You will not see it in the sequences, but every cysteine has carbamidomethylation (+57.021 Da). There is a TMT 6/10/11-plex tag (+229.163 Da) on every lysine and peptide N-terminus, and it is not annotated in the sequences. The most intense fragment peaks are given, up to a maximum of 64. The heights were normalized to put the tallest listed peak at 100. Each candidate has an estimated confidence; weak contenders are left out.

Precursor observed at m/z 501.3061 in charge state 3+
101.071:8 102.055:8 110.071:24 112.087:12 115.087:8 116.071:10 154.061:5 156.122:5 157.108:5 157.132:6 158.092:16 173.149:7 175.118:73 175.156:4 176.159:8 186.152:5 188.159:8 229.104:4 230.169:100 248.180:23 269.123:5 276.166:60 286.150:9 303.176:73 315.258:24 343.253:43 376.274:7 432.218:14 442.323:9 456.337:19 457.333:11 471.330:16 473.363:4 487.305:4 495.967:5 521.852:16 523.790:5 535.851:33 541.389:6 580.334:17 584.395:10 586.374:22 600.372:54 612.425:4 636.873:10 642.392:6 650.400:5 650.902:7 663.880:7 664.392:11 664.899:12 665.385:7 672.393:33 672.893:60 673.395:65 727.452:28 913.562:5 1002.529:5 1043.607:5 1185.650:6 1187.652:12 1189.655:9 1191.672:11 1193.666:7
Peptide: LLQKEEQR
Chance of being right: 0.99
Elemental formula: C60[13C]8H118N16[15N]2O19
Theoretical neutral mass: 1500.9030 Da
Error: -4.3 ppm
Intensity explained: 48%
Bonds covered: 7 of 7
Protein: STE20-like serine/threonine-protein kinase (Slk, O54988)
Location: 834-841
Organism: Mus musculus
Precursor neutral mass: 1500.896 Da
Order not fixed by the main ion series: none
Identified fragments: y1 +R 175.118, y2 +Q 303.176, y3 +E 432.218, y6²⁺ +QKE 523.790, y7²⁺ +L 580.334, b1 +L 343.253, b2 +L 456.337, b3 +Q 584.395, b4²⁺ +K 471.330, b5²⁺ +E 535.851, b6²⁺ +E 600.372, y1-H2O 157.108, y1-NH3 158.092, y2-NH3 286.150, a1 315.258, Imm-Q 101.071, Imm-E 102.055, Imm-R-NH3 112.087, whole tag 230.169

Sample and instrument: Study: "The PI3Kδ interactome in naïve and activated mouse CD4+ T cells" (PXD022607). Organism(s): Mus musculus. Sample conditions: material: CD4+ T cell blasts; extract: streptavidin affinity purification; mixed: p110δ-AviTag vs control pull-down, unstimulated vs TCR-stimulated. The peptides result from digestion with trypsin. The measurements used Q Exactive Plus as the mass spectrometer and HCD for fragmentation.